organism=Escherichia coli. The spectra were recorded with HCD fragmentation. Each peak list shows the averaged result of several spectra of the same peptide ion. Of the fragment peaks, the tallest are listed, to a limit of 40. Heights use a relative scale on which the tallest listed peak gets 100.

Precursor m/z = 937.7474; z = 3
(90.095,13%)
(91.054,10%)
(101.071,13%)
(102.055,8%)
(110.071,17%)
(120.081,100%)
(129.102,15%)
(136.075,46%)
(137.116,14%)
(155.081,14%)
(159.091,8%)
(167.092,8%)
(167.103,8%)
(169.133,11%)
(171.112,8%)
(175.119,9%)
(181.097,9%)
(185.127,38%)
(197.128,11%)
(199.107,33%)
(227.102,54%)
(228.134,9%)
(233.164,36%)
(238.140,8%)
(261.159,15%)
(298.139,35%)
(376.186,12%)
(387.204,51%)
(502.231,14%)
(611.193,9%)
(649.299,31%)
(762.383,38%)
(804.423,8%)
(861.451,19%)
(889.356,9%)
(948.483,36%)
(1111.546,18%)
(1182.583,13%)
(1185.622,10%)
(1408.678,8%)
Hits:
- FIEAM(+57.02)DDDFNTPEAYSVLFDMAR(+57.02) (very low)
- FIEAMDDDFNTPEAYSVLFDM(+57.02)AR(+57.02) (very low)
Fragment annotation (first sequence): 102.055 (immonium E), 120.081 (immonium F), 136.075 (immonium Y), 233.164 (a_2), 261.159 (b_2), 298.139 (internal PEA), 376.186 (internal LFD), 502.231 (internal IEAM(+57.02)), 649.299 (b_5)